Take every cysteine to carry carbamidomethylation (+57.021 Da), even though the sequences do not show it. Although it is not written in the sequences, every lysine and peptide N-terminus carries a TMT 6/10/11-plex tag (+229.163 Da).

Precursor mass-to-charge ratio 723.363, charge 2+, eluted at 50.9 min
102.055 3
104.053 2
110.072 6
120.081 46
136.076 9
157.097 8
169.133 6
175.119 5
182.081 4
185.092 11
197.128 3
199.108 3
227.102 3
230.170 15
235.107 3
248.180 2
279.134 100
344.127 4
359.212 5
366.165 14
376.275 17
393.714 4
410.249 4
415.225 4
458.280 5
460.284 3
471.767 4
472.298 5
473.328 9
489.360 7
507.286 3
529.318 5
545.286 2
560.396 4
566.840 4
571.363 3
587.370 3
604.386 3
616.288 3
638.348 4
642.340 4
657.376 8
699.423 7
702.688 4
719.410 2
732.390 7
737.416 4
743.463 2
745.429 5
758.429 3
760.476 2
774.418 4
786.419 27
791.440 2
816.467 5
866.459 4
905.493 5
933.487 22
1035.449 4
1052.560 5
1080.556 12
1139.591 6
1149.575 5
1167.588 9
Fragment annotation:
| m/z | ion |
|---|---|
| 182.081 | y1 +Y |
| 279.134 | y2 +P |
| 366.165 | y3 +S |
| 359.212 | b1 +E |
| 472.298 | b2 +L |
| 529.318 | b3 +G |
| 657.376 | b4 +Q |
| 786.419 | b5 +E |
| 933.487 | b6 +F |
| 1080.556 | b7 +F |
| 1167.588 | b8 +S |
| 1149.575 | b8-H2O |
| 758.429 | a5 |
| 905.493 | a6 |
| 1052.560 | a7 |
| 1139.591 | a8 |
| 157.097 | int SP-CO |
| 185.092 | int SP |
| 235.107 | int FS |
| 102.055 | imm E |
| 120.081 | imm F |
| 136.076 | imm Y |
| 230.170 | tag ion |
Possible sequences:
1. ELGQEFFSPY - 99%
Formula: C66[13C]4H97N12[15N]O20; Share of listed intensity explained: 65%; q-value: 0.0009; Order taken from the database: none

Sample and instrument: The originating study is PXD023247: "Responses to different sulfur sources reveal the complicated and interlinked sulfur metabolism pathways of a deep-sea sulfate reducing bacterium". Origin (species): Oceanidesulfovibrio marinus. Recorded for this sample: run type: fraction series; strain: CS1; material: cells. The proteins were cleaved with trypsin. Spectra were recorded on Q Exactive Plus using HCD fragmentation.